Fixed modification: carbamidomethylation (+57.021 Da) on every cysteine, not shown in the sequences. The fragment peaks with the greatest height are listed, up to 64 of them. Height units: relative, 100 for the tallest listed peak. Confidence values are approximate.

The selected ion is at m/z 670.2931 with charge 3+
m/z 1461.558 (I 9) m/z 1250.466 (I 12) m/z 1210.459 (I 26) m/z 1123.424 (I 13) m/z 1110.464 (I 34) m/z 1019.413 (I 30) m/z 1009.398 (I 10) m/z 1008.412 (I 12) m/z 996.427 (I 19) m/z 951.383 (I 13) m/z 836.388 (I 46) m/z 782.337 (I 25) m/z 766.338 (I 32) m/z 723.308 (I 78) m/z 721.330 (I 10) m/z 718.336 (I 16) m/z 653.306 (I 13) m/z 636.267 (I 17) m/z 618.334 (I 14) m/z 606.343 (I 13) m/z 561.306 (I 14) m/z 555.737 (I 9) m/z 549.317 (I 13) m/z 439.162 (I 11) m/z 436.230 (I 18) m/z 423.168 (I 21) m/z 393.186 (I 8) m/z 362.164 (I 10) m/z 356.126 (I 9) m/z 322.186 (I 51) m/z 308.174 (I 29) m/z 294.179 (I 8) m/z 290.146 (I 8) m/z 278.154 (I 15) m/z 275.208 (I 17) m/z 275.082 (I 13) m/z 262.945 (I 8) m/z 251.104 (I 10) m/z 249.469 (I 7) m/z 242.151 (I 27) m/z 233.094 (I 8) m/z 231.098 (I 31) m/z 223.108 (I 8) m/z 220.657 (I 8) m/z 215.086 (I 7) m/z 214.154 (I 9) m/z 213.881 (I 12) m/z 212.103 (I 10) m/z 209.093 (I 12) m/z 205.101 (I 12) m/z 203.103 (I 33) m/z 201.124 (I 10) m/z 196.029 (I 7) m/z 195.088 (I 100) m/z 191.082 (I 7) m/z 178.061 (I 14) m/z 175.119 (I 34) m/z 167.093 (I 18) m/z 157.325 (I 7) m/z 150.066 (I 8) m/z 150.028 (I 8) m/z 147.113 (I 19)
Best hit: GHIQLSYSDGDDCGNDKK (prob. 0.99)
PTMs: only the fixed ones; Molecular formula: C81H125N25O33S; Calculated mass: 2007.8592 Da; Precursor mass error: -0.9 ppm; Share of listed intensity explained: 29%; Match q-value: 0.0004; Protein: Cation-independent mannose-6-phosphate receptor (Igf2r, G3V824); Species: Rattus norvegicus; Precursor neutral mass: 2007.857 Da; Residues the ladder does not order: G1-H2, S6-Y7, G14-D16
Peak annotations:
- y1, 147.113
- a2, 167.093
- b2, 195.088
- y2, 275.208
- b3, 308.174
- b4, 436.230
- b5, 549.317
- y5, 561.306
- b6-H2O, 618.334
- b12-NH3^2, 636.267
- y6, 721.330
- y8, 951.383
- y9, 1008.412
- y10, 1123.424
- y11, 1210.459
Probable co-eluting peptide: TENCLSSCVDR/2 at m/z 670.78, with y1 175.119, b2 231.098, y2 290.146, y6 723.308, y7 836.388, y8 996.427, y9 1110.464

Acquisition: This sample is of Rattus norvegicus origin. Sample conditions: strain: Sprague-Dawley; material: liver; treatment: none (standard diet alone); dose: 0 mg/kg body weight; medium: standard diet; time: 12 weeks. Cleaved with trypsin. MS/MS on Q Exactive, fragmentation by HCD.